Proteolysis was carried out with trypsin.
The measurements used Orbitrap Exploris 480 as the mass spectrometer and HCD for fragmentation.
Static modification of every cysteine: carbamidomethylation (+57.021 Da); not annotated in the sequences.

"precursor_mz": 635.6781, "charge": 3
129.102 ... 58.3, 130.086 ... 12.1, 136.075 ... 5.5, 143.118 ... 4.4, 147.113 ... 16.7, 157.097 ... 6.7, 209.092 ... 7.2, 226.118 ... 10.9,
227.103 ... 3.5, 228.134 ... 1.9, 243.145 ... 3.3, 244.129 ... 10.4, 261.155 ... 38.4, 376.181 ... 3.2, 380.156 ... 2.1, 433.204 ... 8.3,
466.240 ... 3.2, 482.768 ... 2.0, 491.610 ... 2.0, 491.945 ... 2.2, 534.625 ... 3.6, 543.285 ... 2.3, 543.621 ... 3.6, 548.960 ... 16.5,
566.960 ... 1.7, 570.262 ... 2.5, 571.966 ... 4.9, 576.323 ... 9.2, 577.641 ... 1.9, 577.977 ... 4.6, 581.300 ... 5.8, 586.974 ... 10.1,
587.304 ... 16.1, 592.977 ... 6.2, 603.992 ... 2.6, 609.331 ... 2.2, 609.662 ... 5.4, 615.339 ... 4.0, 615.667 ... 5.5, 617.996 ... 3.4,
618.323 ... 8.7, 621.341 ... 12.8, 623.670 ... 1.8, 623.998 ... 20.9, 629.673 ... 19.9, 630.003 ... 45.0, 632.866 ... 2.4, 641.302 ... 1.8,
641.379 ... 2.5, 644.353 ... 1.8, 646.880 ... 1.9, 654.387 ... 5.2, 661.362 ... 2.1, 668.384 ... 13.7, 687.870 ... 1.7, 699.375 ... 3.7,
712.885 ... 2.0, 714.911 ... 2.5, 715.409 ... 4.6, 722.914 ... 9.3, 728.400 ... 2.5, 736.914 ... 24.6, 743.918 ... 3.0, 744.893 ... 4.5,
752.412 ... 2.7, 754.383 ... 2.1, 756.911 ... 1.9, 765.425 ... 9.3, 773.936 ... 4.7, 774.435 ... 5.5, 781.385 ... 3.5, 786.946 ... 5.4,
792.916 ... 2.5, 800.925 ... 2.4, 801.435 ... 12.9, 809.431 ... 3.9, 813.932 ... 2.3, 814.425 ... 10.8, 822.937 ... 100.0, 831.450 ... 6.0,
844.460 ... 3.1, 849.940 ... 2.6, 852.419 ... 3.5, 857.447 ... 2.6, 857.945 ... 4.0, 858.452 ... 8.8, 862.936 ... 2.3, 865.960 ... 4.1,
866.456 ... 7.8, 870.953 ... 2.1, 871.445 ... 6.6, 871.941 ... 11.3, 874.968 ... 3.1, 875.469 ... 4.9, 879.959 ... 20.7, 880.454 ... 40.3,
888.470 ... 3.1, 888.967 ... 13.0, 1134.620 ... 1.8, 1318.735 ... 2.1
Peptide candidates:
1. [+43.0058]-LNNGRVANLRIAHGDNK (0.85)
2. something unlisted (0.15)
Formula: C78H133N31O25 | Calculated monoisotopic mass: 1904.0089 Da | Intensity explained: 62% | Order not fixed by the main ion series: N2-R10
Peak annotations:
| m/z | ion |
|---|---|
| 129.102 | a1 |
| 130.086 | y1-NH3 |
| 147.113 | y1 |
| 157.097 | b1 |
| 228.134 | int(NL) |
| 243.145 | a2 |
| 244.129 | y2-NH3 |
| 261.155 | y2 |
| 376.181 | y3 |
| 433.204 | y4 |
| 570.262 | y5 |
| 576.323 | b10++ |
| 629.673 | prec-H2O+++ |
| 630.003 | prec-NH3+++ |
| 632.866 | b11++ |
| 641.302 | y6 |
| 668.384 | b12++ |
| 728.400 | b13-NH3++ |
| 736.914 | b13++ |
| 752.412 | y14-NH3++ |
| 754.383 | y7 |
| 756.911 | b14-NH3++ |
| 765.425 | b14++ |
| 809.431 | y15-NH3++ |
| 813.932 | b15-H2O++ |
| 814.425 | b15-NH3++ |
| 822.937 | b15++ |
| 865.960 | y16-H2O++ |
| 866.456 | y16-NH3++ |
| 870.953 | b16-H2O++ |
| 871.445 | b16-NH3++ |
| 871.941 | b16-NH3++ 13C |
| 874.968 | y16++ |
| 875.469 | y16++ 13C |
| 879.959 | b16++ |
| 880.454 | b16++ 13C |
| 1134.620 | b10-NH3 |
| 1318.735 | b12-NH3 |